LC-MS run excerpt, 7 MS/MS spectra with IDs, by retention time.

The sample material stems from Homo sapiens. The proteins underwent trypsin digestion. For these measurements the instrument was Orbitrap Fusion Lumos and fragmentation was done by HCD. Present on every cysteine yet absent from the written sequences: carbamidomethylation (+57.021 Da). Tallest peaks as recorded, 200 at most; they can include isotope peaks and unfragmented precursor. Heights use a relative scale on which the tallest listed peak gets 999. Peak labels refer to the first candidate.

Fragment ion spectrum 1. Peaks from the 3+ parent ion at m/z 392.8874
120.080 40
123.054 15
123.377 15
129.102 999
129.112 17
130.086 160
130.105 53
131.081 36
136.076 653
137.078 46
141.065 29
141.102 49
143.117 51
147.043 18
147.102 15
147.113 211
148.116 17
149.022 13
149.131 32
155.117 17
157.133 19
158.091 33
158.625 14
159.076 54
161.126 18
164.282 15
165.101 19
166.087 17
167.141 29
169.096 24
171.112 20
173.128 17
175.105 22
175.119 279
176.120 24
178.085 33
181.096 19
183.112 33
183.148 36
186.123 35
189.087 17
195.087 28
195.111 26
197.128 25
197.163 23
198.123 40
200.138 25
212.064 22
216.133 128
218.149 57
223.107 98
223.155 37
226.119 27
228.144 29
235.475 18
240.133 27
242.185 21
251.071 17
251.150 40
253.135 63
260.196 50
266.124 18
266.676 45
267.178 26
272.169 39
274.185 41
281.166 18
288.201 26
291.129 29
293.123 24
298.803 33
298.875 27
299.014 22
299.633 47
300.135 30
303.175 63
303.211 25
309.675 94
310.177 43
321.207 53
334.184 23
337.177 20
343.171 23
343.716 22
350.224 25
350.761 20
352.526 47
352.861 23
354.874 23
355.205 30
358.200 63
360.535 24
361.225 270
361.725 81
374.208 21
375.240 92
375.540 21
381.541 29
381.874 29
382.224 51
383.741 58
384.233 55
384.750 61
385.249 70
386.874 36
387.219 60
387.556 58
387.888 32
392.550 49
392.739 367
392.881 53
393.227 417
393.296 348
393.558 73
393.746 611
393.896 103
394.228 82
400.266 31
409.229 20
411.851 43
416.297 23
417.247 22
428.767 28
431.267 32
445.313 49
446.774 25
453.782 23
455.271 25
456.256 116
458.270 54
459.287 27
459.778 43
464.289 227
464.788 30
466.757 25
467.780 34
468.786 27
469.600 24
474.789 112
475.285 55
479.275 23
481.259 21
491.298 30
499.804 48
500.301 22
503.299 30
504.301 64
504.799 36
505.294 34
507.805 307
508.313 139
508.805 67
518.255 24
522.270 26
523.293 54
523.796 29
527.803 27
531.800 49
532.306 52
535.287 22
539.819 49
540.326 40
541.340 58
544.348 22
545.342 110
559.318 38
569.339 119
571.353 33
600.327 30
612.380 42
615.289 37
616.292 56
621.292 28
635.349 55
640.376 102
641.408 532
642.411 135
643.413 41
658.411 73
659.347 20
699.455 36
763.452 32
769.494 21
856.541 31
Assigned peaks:
* 175.119 = y1
* 274.185 = y2
* 375.240 = y3
* 522.270 = y4
* 635.349 = y5
* 763.452 = y6
* 382.224 = y6^2
* 474.789 = y8^2
* 531.800 = y9^2
* 354.874 = y9^3
* 158.091 = y1-NH3
* 458.270 = y4-CH4SO
* 571.353 = y5-CH4SO
* 499.804 = y9-CH4SO^2
* 523.293 = y9-NH3^2
* 212.064 = b2-NH3
* 387.219 = p-NH3^3
* 129.112 = R immonium
* 176.120 = y1+i
* 355.205 = y9^3+i
* 387.556 = p-NH3^3+i
* 387.888 = p-NH3^3+2i
* 500.301 = y9-CH4SO^2+i
* 523.796 = y9-NH3^2+i
* 532.306 = y9^2+i
Candidate peptides:
1) NNGKKLM[Oxidation]TVR: 90%
Formula: C48H89N17O15S
Monoisotopic mass: 1175.6445 Da
Source protein: Small ribosomal subunit protein uS7 (RPS5, P46782)
Neutral mass: 1175.640 Da

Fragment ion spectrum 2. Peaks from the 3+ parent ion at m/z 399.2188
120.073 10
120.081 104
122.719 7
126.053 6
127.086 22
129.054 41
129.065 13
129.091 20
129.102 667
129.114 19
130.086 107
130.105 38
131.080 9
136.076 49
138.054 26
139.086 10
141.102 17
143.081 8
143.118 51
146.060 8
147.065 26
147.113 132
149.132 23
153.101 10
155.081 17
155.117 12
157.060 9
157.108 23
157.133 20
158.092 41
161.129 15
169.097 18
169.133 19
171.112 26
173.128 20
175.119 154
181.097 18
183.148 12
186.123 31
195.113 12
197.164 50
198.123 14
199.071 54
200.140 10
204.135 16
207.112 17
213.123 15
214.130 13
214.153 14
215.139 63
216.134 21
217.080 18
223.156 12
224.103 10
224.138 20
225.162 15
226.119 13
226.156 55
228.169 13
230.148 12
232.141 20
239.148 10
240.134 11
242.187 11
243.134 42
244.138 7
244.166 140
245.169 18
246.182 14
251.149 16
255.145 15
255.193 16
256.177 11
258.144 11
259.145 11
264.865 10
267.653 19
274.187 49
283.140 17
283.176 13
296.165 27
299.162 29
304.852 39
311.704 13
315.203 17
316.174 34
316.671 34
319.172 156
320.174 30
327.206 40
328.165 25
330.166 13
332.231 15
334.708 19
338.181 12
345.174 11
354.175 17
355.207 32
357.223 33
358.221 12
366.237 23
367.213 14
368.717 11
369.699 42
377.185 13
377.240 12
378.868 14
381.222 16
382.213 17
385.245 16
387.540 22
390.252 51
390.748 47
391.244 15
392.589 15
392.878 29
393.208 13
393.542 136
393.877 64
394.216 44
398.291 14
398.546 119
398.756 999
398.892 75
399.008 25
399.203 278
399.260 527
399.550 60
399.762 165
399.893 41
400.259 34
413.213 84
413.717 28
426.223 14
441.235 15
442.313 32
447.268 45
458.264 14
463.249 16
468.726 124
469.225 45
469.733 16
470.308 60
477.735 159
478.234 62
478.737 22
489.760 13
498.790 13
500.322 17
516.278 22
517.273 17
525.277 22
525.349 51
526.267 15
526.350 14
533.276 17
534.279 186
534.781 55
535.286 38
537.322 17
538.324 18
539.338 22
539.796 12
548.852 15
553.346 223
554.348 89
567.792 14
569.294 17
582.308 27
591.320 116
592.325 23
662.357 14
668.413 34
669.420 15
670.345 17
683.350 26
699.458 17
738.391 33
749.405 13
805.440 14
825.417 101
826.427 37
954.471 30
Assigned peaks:
* 175.119 = y1
* 232.141 = y2
* 319.172 = y3
* 447.268 = y4
* 224.138 = y4^2
* 267.653 = y5^2
* 591.320 = y6
* 296.165 = y6^2
* 738.391 = y7
* 369.699 = y7^2
* 825.417 = y8
* 413.213 = y8^2
* 954.471 = y9
* 477.735 = y9^2
* 534.279 = y10^2
* 242.187 = b2
* 458.264 = b4
* 662.357 = b6
* 157.108 = y1-H2O
* 158.092 = y1-NH3
* 214.130 = y2-H2O
* 517.273 = y5-NH3
* 259.145 = y5-NH3^2
* 468.726 = y9-H2O^2
* 525.277 = y10-H2O^2
* 225.162 = b2-NH3
* 441.235 = b4-NH3
* 393.542 = p-NH3^3
* 330.166 = int. IES
* 120.081 = F immonium
* 129.114 = R immonium
* 320.174 = y3+i
* 393.877 = p-NH3^3+i
* 413.717 = y8^2+i
* 469.225 = y9-H2O^2+i
* 478.234 = y9^2+i
* 478.737 = y9^2+2i
* 534.781 = y10^2+i
* 535.286 = y10^2+2i
* 592.325 = y6+i
* 826.427 = y8+i
Candidate peptides:
1) KIESFGSKSGR: 99%
Formula: C51H86N16O17
Monoisotopic mass: 1194.6357 Da
Source protein: Peptidyl-prolyl cis-trans isomerase F, mitochondrial (PPIF, P30405)
Neutral mass: 1194.635 Da

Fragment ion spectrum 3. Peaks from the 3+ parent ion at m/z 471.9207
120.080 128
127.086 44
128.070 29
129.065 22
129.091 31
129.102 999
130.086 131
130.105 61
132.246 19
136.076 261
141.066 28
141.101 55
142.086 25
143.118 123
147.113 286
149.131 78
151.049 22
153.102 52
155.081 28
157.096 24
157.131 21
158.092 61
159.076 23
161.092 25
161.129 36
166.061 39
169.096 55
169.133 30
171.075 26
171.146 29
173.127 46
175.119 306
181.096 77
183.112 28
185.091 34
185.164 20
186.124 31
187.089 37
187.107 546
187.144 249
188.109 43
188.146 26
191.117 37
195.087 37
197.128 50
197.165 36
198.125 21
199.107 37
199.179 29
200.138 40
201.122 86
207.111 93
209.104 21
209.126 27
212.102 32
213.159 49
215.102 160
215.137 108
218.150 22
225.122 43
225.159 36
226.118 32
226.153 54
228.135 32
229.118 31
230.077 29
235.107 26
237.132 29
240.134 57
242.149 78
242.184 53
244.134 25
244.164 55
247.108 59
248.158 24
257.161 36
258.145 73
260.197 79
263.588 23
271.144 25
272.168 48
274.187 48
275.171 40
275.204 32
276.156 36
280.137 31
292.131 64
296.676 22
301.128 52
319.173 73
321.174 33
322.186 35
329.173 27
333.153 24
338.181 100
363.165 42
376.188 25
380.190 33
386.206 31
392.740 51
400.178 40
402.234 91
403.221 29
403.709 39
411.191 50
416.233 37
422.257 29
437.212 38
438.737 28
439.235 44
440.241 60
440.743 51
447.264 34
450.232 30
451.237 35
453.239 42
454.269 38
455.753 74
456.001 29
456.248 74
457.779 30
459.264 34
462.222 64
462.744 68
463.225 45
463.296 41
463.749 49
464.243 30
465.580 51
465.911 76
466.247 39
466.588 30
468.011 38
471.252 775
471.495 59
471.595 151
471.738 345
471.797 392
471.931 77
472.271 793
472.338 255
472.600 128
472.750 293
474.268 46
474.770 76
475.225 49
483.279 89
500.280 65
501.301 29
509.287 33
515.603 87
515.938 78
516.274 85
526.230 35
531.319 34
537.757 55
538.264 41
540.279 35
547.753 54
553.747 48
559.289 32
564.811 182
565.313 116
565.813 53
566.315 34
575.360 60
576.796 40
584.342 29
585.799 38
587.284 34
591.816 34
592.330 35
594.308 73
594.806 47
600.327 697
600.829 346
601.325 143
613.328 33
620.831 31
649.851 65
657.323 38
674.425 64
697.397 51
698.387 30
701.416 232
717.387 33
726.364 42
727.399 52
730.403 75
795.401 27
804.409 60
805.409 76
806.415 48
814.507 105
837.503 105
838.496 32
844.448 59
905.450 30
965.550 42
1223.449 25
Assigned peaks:
* 175.119 = y1
* 319.173 = y3
* 447.264 = y4
* 575.360 = y5
* 674.425 = y6
* 965.550 = y8
* 483.279 = y8^2
* 564.811 = y9^2
* 600.327 = y10^2
* 215.102 = b2
* 158.092 = y1-NH3
* 474.268 = y8-H2O^2
* 474.770 = y8-NH3^2
* 591.816 = y10-NH3^2
* 187.107 = a2
* 258.145 = a3
* 465.911 = p-H2O^3
* 363.165 = int. AYQ
* 526.230 = int. AYQY
* 136.076 = Y immonium
* 188.109 = a2+i
* 466.247 = p-H2O^3+i
* 565.313 = y9^2+i
* 565.813 = y9^2+2i
* 566.315 = y9^2+3i
* 600.829 = y10^2+i
Candidate peptides:
1) DVAYQYVKKGSR: 99%
Formula: C63H100N18O19
Monoisotopic mass: 1412.7412 Da
Source protein: Single-stranded DNA-binding protein, mitochondrial (SSBP1, Q04837)
Neutral mass: 1412.740 Da

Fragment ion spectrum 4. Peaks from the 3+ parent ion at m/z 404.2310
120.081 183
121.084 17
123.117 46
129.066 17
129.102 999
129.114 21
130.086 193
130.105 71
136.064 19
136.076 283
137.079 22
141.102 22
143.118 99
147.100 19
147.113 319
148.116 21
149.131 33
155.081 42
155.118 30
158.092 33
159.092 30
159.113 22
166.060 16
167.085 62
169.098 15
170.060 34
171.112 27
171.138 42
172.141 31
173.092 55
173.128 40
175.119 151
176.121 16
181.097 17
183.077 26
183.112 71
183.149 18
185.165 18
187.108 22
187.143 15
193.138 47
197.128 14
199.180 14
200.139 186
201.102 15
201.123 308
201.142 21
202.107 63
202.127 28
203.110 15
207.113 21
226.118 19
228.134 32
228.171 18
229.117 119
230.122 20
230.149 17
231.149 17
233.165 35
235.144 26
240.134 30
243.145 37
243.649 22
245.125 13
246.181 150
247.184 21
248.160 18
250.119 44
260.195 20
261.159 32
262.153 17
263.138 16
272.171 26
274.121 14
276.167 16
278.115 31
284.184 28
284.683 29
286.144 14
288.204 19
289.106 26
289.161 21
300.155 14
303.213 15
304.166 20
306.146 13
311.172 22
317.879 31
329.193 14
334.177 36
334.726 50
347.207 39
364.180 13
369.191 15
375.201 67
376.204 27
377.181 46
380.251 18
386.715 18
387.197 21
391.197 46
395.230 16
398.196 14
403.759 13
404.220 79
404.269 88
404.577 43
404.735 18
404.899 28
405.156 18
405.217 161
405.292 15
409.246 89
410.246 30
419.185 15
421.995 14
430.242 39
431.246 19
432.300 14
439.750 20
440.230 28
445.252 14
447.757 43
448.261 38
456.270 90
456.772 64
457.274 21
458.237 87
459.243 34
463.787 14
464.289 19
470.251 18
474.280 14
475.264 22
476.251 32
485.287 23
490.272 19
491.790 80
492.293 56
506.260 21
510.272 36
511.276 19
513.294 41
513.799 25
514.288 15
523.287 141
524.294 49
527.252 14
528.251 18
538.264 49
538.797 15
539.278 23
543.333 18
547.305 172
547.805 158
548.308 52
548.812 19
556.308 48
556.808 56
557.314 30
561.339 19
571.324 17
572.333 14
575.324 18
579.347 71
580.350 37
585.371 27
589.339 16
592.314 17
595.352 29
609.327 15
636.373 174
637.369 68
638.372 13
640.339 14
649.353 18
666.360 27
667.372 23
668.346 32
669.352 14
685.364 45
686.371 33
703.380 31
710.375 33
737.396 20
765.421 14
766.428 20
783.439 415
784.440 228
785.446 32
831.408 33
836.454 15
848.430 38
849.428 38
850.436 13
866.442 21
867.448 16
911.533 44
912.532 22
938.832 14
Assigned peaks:
* 147.113 = y1
* 246.181 = y2
* 409.246 = y3
* 523.287 = y4
* 636.373 = y5
* 783.439 = y6
* 911.533 = y7
* 456.270 = y7^2
* 491.790 = y8^2
* 556.308 = y9^2
* 229.117 = b2
* 300.155 = b3
* 575.324 = b5
* 129.102 = y1-H2O
* 130.086 = y1-NH3
* 228.171 = y2-H2O
* 506.260 = y4-NH3
* 447.757 = y7-NH3^2
* 547.305 = y9-H2O^2
* 201.123 = a2
* 200.139 = int. AK
* 228.134 = int. IN
* 233.165 = int. FI-CO
* 235.144 = int. YV-CO
* 250.119 = int. NY-CO
* 261.159 = int. FI
* 263.138 = int. YV
* 278.115 = int. NY
* 347.207 = int. AKF
* 375.201 = int. FIN
* 377.181 = int. NYV
* 391.197 = int. INY
* 476.251 = int. EAKF
* 538.264 = int. FINY
* 120.081 = F immonium
* 136.076 = Y immonium
* 121.084 = F immonium+i
* 130.105 = y1-H2O+i
* 137.079 = Y immonium+i
* 148.116 = y1+i
* 201.142 = int. AK+i
* 202.127 = a2+i
* 230.122 = b2+i
* 247.184 = y2+i
* 376.204 = int. FIN+i
* 410.246 = y3+i
* 448.261 = y7-NH3^2+i
* 456.772 = y7^2+i
* 457.274 = y7^2+2i
* 492.293 = y8^2+i
* 524.294 = y4+i
* 547.805 = y9-H2O^2+i
* 548.308 = y9-H2O^2+2i
* 548.812 = y9-H2O^2+3i
* 556.808 = y9^2+i
* 557.314 = y9^2+2i
* 784.440 = y6+i
* 785.446 = y6+2i
* 912.532 = y7+i
Candidate peptides:
1) VEAKFINYVK: 99%
Formula: C58H91N13O15
Monoisotopic mass: 1209.6758 Da
Source protein: Nucleophosmin (NPM1, P06748)
Neutral mass: 1209.671 Da

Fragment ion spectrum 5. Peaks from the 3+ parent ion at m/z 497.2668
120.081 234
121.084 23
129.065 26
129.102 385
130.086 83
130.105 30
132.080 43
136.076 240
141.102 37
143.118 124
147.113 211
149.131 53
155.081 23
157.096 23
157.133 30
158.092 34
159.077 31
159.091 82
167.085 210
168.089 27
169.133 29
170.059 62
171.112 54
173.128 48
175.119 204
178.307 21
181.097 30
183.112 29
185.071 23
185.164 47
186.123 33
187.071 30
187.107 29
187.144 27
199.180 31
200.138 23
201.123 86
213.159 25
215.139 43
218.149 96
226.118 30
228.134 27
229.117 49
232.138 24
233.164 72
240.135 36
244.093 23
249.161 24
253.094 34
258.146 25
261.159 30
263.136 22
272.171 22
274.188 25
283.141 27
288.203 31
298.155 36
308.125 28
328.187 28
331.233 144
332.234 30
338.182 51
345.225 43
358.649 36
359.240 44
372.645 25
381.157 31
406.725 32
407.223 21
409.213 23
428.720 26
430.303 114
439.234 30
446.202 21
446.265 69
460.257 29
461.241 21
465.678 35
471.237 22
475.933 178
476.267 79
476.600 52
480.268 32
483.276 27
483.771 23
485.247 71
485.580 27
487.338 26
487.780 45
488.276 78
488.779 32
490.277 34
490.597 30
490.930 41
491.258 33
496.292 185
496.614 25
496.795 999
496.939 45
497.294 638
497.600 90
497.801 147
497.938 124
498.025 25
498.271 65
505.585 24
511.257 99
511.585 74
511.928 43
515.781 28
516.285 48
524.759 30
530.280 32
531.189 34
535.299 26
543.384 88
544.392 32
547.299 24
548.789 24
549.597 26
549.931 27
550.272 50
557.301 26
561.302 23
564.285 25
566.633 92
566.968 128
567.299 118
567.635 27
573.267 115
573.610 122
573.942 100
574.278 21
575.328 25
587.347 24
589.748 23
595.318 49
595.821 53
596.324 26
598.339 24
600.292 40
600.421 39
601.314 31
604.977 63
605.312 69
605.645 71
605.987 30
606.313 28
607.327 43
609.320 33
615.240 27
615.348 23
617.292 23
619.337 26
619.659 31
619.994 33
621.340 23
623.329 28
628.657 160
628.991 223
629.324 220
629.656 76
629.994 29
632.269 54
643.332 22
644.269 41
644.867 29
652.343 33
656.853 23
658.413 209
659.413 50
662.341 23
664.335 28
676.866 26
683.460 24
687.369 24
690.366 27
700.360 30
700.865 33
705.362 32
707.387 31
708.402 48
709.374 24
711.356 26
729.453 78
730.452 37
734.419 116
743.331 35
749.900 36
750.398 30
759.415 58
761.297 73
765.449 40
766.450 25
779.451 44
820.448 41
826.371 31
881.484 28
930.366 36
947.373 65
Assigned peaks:
* 175.119 = y1
* 288.203 = y2
* 359.240 = y3
* 487.338 = y4
* 600.421 = y5
* 676.866 = y11^2
* 253.094 = b2
* 531.189 = b4
* 644.269 = b5
* 743.331 = b6
* 158.092 = y1-NH3
* 683.460 = y6-CH4SO
* 644.867 = y11-CH4SO^2
* 826.371 = b7-CH4SO
* 475.933 = p-CH4SO^3
* 491.258 = p-H2O^3
* 136.076 = Y immonium
* 476.267 = p-CH4SO^3+i
* 476.600 = p-CH4SO^3+2i
Candidate peptides:
1) HDDYLVM[Oxidation]LKAIR: 90%
Formula: C66H108N18O19S
Monoisotopic mass: 1488.7759 Da
Source protein: RNA transcription, translation and transport factor protein (RTRAF, Q9Y224)
Neutral mass: 1488.779 Da
Probable second peptide in the scan: WKDSDEADLVLAK/3 at m/z 497.25, with y1 147.113, y2 218.149, y3 331.233, y4 430.303, y5 543.384, b5 632.269, y6 658.413, y7 729.453, b8 947.373

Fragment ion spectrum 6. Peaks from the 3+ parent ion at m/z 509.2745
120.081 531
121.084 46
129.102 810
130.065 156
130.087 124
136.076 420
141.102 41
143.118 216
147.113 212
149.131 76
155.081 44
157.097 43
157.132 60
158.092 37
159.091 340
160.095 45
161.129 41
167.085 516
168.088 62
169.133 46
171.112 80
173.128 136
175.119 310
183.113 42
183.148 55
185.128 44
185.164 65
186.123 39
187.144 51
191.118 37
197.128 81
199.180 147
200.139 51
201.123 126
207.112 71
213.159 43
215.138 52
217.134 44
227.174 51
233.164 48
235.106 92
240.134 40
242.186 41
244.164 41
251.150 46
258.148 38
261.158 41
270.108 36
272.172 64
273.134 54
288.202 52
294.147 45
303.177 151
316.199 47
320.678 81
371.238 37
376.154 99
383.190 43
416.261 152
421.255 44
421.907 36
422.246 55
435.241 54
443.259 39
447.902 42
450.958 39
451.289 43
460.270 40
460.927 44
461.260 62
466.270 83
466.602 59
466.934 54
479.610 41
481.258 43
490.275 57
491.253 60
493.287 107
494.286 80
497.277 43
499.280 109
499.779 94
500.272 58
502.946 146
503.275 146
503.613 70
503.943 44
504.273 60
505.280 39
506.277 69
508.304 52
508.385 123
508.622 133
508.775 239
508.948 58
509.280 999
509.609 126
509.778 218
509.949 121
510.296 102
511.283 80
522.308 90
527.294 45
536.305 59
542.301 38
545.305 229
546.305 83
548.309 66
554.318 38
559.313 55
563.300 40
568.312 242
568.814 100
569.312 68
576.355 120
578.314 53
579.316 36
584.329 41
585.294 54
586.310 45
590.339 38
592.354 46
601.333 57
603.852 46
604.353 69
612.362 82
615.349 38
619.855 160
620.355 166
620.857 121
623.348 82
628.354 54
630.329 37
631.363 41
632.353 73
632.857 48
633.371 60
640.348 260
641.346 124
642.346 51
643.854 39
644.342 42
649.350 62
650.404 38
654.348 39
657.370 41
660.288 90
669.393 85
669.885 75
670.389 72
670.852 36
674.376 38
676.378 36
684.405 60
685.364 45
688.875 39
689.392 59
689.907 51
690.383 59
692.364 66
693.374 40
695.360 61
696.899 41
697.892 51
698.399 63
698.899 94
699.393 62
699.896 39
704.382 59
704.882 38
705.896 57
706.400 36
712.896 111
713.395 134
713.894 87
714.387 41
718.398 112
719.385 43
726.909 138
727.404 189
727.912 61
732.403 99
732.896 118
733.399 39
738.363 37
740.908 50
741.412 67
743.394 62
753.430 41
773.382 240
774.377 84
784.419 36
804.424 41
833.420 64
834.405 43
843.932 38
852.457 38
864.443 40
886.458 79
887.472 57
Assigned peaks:
* 147.113 = y1
* 294.147 = y2
* 422.246 = y3
* 493.287 = y4
* 640.348 = y5
* 320.678 = y5^2
* 753.430 = y6
* 568.312 = y10^2
* 632.353 = y11^2
* 421.907 = y11^3
* 705.896 = y12^2
* 660.288 = b6
* 773.382 = b7
* 886.458 = b8
* 129.102 = y1-H2O
* 130.087 = y1-NH3
* 559.313 = y10-H2O^2
* 623.348 = y11-H2O^2
* 696.899 = y12-H2O^2
* 235.106 = a2
* 270.108 = int. PGD
* 383.190 = int. PGDL
* 120.081 = F immonium
* 121.084 = F immonium+i
* 568.814 = y10^2+i
* 569.312 = y10^2+2i
* 632.857 = y11^2+i
* 641.346 = y5+i
* 642.346 = y5+2i
* 706.400 = y12^2+i
Candidate peptides:
1) DFKPGDLIFAKM[Oxidation]K: 99%
Formula: C71H112N16O19S
Monoisotopic mass: 1524.8010 Da
Source protein: PC4 and SFRS1-interacting protein (PSIP1, O75475)
Neutral mass: 1524.802 Da

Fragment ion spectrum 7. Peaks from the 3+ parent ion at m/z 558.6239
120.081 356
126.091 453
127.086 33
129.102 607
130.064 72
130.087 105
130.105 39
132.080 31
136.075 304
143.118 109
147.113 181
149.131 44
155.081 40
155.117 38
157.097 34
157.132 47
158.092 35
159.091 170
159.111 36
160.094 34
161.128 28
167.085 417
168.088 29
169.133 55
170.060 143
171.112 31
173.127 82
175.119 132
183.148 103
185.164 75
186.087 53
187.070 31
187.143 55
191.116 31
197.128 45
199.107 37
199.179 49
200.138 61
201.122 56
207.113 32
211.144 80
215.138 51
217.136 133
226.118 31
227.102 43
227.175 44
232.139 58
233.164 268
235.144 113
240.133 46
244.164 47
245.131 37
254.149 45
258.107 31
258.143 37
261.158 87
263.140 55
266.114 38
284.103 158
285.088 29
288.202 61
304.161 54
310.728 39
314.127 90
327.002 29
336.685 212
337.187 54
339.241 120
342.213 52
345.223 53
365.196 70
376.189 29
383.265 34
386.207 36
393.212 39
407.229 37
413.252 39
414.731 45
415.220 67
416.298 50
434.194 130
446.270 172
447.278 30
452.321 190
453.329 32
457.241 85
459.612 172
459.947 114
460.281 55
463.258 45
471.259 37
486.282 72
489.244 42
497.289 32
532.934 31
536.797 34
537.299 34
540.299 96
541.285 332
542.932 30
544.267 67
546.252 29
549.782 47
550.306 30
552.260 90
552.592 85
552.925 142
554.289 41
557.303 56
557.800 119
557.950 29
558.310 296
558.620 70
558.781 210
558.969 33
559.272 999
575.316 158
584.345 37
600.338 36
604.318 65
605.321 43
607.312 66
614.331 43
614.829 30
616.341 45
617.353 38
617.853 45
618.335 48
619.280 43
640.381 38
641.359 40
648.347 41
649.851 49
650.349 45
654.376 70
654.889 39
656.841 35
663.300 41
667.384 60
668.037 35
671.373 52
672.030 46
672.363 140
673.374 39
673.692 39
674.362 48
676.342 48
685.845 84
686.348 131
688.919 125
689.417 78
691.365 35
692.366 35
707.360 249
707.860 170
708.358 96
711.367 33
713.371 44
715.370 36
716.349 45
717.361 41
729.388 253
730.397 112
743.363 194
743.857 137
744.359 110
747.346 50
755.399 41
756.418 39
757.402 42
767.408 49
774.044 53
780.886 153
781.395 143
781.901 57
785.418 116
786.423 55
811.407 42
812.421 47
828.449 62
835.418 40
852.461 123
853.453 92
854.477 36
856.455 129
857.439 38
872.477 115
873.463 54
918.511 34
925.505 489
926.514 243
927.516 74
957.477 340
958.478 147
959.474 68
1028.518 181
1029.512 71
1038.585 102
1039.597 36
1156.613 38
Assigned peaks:
* 175.119 = y1
* 304.161 = y2
* 619.280 = y4
* 747.346 = y5
* 957.477 = y7
* 1028.518 = y8
* 1156.613 = y9
* 614.331 = y10^2
* 649.851 = y11^2
* 707.360 = y12^2
* 780.886 = y13^2
* 261.158 = b2
* 376.189 = b3
* 158.092 = y1-NH3
* 233.164 = a2
* 120.081 = F immonium
* 159.091 = W immonium
* 160.094 = W immonium+i
* 614.829 = y10^2+i
* 650.349 = y11^2+i
* 707.860 = y12^2+i
* 708.358 = y12^2+2i
* 958.478 = y7+i
* 959.474 = y7+2i
* 1029.512 = y8+i
Candidate peptides:
1) IFDAAKAPIQWEER: 99%
Formula: C77H116N20O22
Monoisotopic mass: 1672.8573 Da
Source protein: Isocitrate dehydrogenase [NAD] subunit alpha, mitochondrial (IDH3A, P50213)
Neutral mass: 1672.850 Da
Probable second peptide in the scan: GQKVLDSGAPIKIPVGPETLGR/4 at m/z 558.82, with b2 186.087, y2 232.139, y3 345.223, b4 413.252, y4 446.270, y5 575.316, b6 641.359, y6 672.363, y7 729.388, b8 785.418, b9 856.455, y9 925.505